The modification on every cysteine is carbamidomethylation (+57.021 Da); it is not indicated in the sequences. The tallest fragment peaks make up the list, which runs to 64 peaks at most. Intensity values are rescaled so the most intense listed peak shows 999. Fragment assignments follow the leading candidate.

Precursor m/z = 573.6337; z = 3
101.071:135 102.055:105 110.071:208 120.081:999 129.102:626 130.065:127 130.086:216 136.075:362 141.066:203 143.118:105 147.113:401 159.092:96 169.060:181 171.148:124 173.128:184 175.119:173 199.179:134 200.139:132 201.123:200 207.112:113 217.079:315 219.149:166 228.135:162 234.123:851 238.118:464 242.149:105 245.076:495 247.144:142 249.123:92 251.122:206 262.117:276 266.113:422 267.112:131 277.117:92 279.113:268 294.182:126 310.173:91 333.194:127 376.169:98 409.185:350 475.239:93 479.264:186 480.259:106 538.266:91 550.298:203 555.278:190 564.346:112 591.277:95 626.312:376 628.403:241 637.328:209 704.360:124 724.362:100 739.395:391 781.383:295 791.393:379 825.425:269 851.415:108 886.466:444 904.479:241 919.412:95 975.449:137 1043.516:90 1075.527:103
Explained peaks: Q immonium = 101.071, E immonium = 102.055, H immonium = 110.071, F immonium = 120.081, y1-H2O = 129.102, y1-NH3 = 130.086, y1 = 147.113, internal GLG = 228.135, b2 = 242.149, y2 = 294.182, y4 = 479.264, y5 = 550.298, y6 = 637.328, b14-H2O²⁺ = 704.360, y7 = 724.362, y8 = 781.383, b7 = 825.425
Sequences that fit:
  IQEHFLGLGSSAGQFK	very strong
Molecular formula: C78H119N21O23
Monoisotopic mass: 1717.8788 Da
Precursor error: +0.3 ppm
Intensity explained: 31%
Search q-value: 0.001
Observed mass: 1717.879 Da
Looks chimeric with: NFFLAGSYTK, 2+, precursor 574.29. Ions: b2 = 262.117, b3 = 409.185, y5 = 555.278, y6 = 626.312, y7 = 739.395, y8 = 886.466

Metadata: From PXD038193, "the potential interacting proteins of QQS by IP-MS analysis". The sample was prepared from Arabidopsis thaliana. Sample conditions: material: anthers; time: flower stage 12-15; genotype: QQS overexpression (35S:QQS-Flag); extract: anti-FLAG immunoprecipitation. Digestion enzyme: trypsin. Peptides were fragmented with HCD and the spectra were recorded on LTQ.